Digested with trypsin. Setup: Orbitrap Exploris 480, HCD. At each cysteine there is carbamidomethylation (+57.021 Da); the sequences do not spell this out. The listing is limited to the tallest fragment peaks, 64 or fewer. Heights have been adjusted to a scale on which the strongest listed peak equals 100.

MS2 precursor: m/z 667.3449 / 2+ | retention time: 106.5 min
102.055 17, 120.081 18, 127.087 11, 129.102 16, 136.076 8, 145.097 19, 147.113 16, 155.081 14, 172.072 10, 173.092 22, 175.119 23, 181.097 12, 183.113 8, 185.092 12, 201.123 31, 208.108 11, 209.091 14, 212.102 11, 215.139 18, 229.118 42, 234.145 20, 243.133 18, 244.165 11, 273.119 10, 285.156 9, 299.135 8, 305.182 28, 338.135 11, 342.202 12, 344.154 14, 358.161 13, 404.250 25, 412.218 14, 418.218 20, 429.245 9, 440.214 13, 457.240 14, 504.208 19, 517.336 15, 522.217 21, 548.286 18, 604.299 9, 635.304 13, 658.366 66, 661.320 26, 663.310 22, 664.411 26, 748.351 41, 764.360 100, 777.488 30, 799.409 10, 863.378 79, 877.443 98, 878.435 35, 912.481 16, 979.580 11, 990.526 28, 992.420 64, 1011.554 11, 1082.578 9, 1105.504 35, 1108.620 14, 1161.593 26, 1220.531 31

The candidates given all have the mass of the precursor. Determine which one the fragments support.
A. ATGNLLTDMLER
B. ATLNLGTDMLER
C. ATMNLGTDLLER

Choice A (ATGNLLTDMLER). Count of matched b and y ions: 10 for A, 6 for B and 3 for C.

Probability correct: 99%
Peak assignments:
102.055 imm E
145.097 a2
155.081 b2-H2O
173.092 b2
175.119 y1
212.102 b3-H2O
273.119 int(TGN)
285.156 int(GNL)
344.154 b4
429.245 a5
440.214 b5-NH3
457.240 b5
548.286 y4
663.310 y5
764.360 y6
877.443 y7
990.526 y8
1161.593 y10
Another precursor seems to contribute: LDLEDSGWGWR, 2+, precursor 667.31. Ions: b2 229.118, b3 342.202, y3 418.218, y4 604.299, y5 661.320, y6 748.351, y7 863.378, y8 992.420, y9 1105.504, y10 1220.531